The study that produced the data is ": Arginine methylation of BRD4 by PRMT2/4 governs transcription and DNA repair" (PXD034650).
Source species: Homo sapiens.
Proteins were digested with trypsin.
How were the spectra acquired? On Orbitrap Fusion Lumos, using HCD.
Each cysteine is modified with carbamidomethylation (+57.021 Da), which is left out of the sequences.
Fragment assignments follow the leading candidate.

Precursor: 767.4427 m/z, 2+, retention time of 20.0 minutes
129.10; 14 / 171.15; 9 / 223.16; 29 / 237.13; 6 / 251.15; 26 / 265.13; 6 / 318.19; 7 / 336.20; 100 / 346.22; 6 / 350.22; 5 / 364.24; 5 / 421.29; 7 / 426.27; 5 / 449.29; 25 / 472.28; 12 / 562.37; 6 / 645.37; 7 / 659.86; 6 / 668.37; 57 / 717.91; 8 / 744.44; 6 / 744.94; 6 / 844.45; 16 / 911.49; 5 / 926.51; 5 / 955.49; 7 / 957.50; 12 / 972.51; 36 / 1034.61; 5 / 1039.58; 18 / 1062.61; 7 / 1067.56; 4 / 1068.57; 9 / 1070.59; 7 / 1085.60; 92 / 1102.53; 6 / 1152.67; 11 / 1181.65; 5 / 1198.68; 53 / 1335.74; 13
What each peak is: 129.10 = y1-H2O | 171.15 = a2 | 223.16 = int HI-CO | 237.13 = int VH | 251.15 = int HI | 318.19 = b3-H2O | 336.20 = b3 | 350.22 = int VHI | 364.24 = int HII | 421.29 = a4 | 449.29 = b4 | 472.28 = y4 | 562.37 = b5 | 659.86 = y11-NH3(2+) | 668.37 = y11(2+) | 717.91 = y12(2+) | 844.45 = y7 | 955.49 = y8-NH3 | 972.51 = y8 | 1034.61 = a9 | 1062.61 = b9 | 1068.57 = y9-NH3 | 1085.60 = y9 | 1181.65 = y10-NH3 | 1198.68 = y10 | 1335.74 = y11
Possible sequences:
#1 VVHIIQSREPS[+27.9949]LK (prob. 0.85)
Modified residues: formylation on S11
Calculated monoisotopic mass: 1532.8675 Da
Intensity explained: 85%
Bond coverage: 7 of 12
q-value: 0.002
Precursor neutral mass: 1532.871 Da
Order not shown by the fragments: S7-E9, P10-K13